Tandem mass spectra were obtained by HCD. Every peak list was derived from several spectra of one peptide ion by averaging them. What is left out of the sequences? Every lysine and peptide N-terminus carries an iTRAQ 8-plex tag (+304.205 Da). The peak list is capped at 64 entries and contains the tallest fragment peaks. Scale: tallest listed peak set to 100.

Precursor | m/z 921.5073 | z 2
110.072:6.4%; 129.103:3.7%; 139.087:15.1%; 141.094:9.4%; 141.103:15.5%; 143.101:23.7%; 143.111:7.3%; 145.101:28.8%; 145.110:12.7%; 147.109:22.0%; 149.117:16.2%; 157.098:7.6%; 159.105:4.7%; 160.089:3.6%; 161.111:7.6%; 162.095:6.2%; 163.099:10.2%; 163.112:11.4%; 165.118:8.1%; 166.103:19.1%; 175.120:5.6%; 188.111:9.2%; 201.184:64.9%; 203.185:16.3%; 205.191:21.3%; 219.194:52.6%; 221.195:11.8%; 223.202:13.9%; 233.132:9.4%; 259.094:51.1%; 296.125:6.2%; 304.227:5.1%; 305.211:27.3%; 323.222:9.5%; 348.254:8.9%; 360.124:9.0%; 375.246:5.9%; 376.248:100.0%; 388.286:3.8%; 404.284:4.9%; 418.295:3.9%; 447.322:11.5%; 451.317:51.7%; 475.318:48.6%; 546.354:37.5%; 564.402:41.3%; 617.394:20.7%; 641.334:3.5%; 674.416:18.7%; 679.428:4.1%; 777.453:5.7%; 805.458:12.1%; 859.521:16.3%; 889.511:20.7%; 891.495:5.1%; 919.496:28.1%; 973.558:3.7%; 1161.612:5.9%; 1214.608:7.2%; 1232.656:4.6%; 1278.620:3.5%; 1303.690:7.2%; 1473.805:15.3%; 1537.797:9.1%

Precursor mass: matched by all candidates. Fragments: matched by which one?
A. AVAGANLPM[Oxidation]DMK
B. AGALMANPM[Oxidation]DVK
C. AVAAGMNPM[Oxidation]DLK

C - AVAAGMNPM[Oxidation]DLK.

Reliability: firm
Labelled peaks:
intact tag	305.211
a1	348.254
internal PM[Oxidation]D	360.124
b1	376.248
a2	447.322
y1	451.317
b2	475.318
b3	546.354
y2	564.402
b4	617.394
b5	674.416
y3	679.428
a6	777.453
b6	805.458
y5-CH4SO	859.521
p-CH4SO 2+	889.511
a7	891.495
b7	919.496
y6-CH4SO	973.558
y8-CH4SO	1161.612
b10-CH4SO	1214.608
y9-CH4SO	1232.656
b10	1278.620
y10-CH4SO	1303.690